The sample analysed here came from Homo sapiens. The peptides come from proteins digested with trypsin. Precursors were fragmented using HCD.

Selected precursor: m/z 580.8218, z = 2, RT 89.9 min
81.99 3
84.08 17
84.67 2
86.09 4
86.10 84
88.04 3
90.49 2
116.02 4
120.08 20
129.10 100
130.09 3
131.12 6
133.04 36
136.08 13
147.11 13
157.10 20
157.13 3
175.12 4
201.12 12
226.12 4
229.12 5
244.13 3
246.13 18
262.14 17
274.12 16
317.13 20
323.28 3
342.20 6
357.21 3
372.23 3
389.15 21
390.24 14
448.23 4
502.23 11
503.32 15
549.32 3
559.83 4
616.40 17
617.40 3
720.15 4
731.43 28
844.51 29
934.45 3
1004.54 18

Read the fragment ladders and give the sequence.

At charge 2+, a precursor m/z of 580.8218 gives a neutral mass of 1159.629 Da.

y series, C-terminal residue first, counted from water plus a proton (19.018):
y1 147.11: +128.09 = K
y2 262.14: +115.03 = D
y3 390.24: +128.10 = K
y4 503.32: +113.08 = L/I
y5 616.40: +113.08 = L/I
y6 731.43: +115.03 = D
y7 844.51: +113.08 = L/I
y8 1004.54: +160.03 = C(+57.02)
Last y ion to MH+: 156.10 = perhaps R, or G + V (order unknown)

The b ions, taken from the N-terminus, build up from a proton (1.007):
b? 157.10: +156.09 = perhaps R, or G + V (order unknown)
b? 317.13: +160.03 = C(+57.02)

From these steps alone: <gap 156.09>C[+57.0215]LDLLKDK. I and L are not distinguished.

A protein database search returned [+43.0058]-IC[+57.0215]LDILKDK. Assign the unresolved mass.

- [+43.0058]-I: calculated 156.090, observed 156.09
Peptide mass: 1159.627 Da (calculated).

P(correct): 99%
Assigned peaks:
* 147.11 = y1 +K
* 262.14 = y2 +D
* 390.24 = y3 +K
* 503.32 = y4 +L
* 616.40 = y5 +I
* 731.43 = y6 +D
* 844.51 = y7 +L
* 1004.54 = y8 +C[+57.0215]
* 157.10 = b1 +[+43.0058]-I
* 317.13 = b2 +C[+57.0215]
* 130.09 = y1-NH3
* 244.13 = y2-H2O
* 372.23 = y3-H2O
* 357.21 = y6-H2O++
* 129.10 = a1
* 201.12 = internal-LD-CO
* 229.12 = internal-LD
* 246.13 = internal-C[+57.0215]L-CO
* 274.12 = internal-C[+57.0215]L
* 342.20 = internal-LDI
* 389.15 = internal-C[+57.0215]LD
* 502.23 = internal-C[+57.0215]LDI
* 84.08 = immonium K-NH3
* 86.10 = immonium L/I
* 88.04 = immonium D
* 133.04 = immonium C(cam)